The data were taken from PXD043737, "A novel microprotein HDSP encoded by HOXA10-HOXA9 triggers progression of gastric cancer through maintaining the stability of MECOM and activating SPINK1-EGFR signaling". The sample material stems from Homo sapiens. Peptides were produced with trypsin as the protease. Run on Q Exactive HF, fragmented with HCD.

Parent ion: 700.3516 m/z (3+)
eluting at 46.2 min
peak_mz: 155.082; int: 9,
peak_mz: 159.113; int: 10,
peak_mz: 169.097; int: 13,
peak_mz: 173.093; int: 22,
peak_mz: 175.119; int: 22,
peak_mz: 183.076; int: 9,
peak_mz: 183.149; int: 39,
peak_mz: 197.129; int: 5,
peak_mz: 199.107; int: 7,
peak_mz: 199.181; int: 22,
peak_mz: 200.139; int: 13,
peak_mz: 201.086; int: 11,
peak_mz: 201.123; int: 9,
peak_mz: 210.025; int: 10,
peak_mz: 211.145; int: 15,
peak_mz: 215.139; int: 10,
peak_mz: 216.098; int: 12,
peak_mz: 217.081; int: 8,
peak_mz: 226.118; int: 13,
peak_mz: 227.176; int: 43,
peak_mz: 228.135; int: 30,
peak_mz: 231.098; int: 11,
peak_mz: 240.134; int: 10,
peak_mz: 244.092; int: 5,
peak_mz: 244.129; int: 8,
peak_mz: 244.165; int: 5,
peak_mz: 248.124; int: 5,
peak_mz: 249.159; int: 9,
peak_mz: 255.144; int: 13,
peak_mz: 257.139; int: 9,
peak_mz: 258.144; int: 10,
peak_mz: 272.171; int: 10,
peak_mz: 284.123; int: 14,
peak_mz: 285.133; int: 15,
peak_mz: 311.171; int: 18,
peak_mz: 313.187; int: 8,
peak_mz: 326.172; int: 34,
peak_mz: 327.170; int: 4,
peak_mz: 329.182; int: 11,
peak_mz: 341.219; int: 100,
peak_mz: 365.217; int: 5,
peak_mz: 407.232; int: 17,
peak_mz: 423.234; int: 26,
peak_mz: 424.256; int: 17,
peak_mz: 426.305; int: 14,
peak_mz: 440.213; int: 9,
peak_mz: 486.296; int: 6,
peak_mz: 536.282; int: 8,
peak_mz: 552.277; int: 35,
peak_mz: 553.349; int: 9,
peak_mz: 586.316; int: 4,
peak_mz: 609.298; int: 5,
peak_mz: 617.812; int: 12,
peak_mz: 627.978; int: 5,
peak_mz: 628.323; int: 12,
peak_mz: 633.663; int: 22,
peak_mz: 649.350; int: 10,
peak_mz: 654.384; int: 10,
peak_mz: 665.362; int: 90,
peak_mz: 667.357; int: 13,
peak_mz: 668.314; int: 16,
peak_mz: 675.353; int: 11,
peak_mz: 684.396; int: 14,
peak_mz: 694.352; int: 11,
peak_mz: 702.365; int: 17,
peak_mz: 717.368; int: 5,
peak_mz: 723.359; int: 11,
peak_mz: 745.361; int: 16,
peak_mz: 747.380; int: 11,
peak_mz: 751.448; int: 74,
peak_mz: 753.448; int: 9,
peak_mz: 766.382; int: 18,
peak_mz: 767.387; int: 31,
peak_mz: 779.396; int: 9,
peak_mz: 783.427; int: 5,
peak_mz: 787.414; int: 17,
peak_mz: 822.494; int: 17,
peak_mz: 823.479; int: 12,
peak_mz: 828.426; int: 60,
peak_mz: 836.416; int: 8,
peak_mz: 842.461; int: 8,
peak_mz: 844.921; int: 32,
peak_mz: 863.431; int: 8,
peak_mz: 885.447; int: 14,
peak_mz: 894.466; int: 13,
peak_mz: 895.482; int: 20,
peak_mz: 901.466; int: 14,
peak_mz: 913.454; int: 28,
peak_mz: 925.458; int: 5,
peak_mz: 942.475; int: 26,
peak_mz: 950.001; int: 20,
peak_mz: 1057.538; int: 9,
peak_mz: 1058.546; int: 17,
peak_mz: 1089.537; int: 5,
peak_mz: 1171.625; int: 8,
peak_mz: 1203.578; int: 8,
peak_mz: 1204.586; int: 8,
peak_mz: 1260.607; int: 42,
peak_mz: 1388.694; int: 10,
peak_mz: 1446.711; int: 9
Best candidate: EAPIDK(cam)KGNFNYIEFTR
Certainty: 40%
Next best: EAPIDKK(cam)GNFNYIEFTR [35%]
The site of the modification is ambiguous.
Fragment annotation (first sequence): 173.093: a2; 175.119: y1; 183.076: b2-18; 201.086: b2; 326.172: int PID; 423.234: y3; 552.277: y4; 633.663: y15^3; 665.362: y5; 694.352: prec-18^3; 787.414: y12^2; 828.426: y6; 836.416: y13-17^2; 844.921: y13^2; 901.466: y14^2; 942.475: y7; 950.001: y15^2; 1089.537: y8; 1203.578: y9; 1204.586: y9+i; 1260.607: y10; 1388.694: y11